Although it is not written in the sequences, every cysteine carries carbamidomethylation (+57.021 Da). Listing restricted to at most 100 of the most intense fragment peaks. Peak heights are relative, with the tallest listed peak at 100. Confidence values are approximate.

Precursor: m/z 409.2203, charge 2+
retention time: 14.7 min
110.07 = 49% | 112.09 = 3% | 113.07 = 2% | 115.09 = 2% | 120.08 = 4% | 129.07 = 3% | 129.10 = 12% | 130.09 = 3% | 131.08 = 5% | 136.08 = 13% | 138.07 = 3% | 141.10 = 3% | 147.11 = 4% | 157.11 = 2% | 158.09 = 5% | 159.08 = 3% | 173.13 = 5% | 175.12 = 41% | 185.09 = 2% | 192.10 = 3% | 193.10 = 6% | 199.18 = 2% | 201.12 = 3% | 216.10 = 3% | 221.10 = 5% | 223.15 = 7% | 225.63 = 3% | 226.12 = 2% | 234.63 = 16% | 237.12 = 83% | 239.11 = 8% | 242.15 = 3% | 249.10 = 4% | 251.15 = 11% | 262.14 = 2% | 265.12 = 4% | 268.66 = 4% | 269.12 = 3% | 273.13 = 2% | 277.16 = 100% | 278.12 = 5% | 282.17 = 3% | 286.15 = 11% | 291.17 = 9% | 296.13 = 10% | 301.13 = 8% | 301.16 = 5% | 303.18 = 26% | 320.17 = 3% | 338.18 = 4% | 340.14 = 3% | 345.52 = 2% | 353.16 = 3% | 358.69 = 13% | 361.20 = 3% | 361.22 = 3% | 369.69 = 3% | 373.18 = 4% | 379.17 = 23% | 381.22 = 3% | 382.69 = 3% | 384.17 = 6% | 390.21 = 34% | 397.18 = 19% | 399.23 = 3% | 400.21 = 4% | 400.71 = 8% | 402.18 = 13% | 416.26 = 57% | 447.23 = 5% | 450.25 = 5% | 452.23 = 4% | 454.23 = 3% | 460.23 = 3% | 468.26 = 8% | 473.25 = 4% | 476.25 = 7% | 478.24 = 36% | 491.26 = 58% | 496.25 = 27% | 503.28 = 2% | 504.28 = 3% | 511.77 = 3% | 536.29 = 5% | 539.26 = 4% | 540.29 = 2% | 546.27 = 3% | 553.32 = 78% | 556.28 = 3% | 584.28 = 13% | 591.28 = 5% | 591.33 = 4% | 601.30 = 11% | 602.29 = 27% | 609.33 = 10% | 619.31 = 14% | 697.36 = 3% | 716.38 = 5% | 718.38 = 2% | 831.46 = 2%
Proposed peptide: HALAYSR
How sure: fairly confident, 95%
Not ruled out: -
Share of listed intensity explained: 19%
Backbone bonds with an ion: 4 of 6
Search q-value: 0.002
Protein: DNA polymerase (A0A0F7SFU3)
Organism: Phaffia rhodozyma
Stretches of unproven order: H1-A2, A4-Y5
Fragment matches: 175.12 y1; 496.25 y4; 609.33 y5; 556.28 b5; 157.11 y1-H2O; 158.09 y1-NH3; 478.24 y4-H2O; 591.33 y5-H2O; 400.21 p-H2O++; 400.71 p-NH3++; 110.07 immonium H; 112.09 immonium R-NH3; 136.08 immonium Y

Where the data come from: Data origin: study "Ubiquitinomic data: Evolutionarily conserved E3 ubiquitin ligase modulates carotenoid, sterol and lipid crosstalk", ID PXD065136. The material is from Phaffia rhodozyma. Sample details: strain: CBS 6938; genotype: wild type; material: cells; time: 12 h culture; extract: K-ε-GG ubiquitin remnant peptide enrichment. Digestion was done with trypsin. Instrument = Q Exactive HF-X; fragmentation = HCD.